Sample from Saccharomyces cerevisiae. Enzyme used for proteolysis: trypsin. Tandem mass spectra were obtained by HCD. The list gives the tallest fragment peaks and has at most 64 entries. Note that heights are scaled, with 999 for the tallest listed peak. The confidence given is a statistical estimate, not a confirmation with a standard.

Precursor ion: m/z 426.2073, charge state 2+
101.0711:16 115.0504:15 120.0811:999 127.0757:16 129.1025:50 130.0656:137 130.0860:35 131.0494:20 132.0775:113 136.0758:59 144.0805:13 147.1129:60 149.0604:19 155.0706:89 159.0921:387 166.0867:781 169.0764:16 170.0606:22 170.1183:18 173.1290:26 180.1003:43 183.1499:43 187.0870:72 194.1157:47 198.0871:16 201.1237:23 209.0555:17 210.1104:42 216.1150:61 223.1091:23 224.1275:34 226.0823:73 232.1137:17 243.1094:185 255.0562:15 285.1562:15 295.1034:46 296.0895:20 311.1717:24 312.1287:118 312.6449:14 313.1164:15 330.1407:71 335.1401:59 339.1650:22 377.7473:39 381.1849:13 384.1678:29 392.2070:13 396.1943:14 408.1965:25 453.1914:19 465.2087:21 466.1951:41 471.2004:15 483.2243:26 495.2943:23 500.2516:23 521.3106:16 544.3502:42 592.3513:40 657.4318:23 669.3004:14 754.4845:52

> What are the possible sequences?
NQSIGWF, probability 95%

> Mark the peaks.
- 101.0711: immonium Q
- 120.0811: immonium F
- 159.0921: immonium W
- 166.0867: y1
- 173.1290: internal SI-CO
- 201.1237: internal SI
- 226.0823: b2-NH3
- 243.1094: b2
- 312.1287: b3-H2O
- 313.1164: b3-NH3
- 330.1407: b3
- 483.2243: b5-NH3
- 500.2516: b5
- 669.3004: b6-NH3

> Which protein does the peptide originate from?
Large ribosomal subunit protein mL59 (MRPL25, P23369), residues 151 to 157.

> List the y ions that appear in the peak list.
y1.